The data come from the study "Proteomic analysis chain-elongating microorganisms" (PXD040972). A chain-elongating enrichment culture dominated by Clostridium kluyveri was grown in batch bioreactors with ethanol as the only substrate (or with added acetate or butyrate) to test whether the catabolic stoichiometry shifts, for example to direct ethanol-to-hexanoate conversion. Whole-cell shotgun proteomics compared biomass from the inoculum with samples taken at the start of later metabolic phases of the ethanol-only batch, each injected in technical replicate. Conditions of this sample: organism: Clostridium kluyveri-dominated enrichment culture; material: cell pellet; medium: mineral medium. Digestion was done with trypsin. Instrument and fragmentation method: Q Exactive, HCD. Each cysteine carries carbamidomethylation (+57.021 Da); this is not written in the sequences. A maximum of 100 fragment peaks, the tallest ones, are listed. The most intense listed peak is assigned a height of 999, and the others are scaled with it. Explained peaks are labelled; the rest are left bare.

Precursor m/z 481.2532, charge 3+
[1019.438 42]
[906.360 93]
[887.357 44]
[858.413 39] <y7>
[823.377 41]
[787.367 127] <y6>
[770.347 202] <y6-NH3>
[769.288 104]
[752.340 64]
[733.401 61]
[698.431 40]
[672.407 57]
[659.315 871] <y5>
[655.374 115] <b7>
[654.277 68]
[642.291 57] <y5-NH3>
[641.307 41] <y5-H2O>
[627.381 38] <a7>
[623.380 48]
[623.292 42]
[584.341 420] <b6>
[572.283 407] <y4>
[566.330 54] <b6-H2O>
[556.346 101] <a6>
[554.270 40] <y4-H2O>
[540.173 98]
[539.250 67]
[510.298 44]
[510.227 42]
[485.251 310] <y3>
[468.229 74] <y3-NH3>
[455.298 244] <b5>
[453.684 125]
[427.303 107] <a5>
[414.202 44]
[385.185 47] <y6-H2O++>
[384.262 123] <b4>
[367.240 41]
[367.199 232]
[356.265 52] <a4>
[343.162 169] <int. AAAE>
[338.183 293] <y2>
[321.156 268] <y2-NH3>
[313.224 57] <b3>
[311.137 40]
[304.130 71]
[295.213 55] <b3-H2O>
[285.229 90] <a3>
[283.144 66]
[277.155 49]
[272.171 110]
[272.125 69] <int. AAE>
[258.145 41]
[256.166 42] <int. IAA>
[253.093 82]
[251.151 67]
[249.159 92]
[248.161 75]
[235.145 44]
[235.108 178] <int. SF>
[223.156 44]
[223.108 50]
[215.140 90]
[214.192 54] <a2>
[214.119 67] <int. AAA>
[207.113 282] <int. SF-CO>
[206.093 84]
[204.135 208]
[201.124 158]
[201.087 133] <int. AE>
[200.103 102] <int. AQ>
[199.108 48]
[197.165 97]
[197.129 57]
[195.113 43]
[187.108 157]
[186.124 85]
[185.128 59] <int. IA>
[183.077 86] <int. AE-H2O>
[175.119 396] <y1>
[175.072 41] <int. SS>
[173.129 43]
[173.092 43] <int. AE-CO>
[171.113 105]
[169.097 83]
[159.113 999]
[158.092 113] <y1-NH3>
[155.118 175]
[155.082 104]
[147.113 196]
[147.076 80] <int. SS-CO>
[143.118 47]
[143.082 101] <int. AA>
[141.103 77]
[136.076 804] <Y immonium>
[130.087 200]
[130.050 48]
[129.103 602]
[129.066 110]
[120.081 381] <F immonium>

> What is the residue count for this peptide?
A total of 13 residues.

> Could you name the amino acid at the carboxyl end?
R (arginine).

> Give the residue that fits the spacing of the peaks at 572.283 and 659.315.
Subtraction gives 87.032, which matches the residue mass of serine (S) (87.032).

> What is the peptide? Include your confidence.
KIAAAEAQSSFYR (prob. 0.99)

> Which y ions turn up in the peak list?
y1, y2, y3, y4, y5, y6 and y7.

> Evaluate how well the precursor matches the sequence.
Referenced to the computed m/z of 481.2527, the error is +1.1 ppm.

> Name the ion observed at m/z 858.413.
The ion observed at m/z 858.413 is y7. It represents the last 7 residues (AQSSFYR), charge 1+.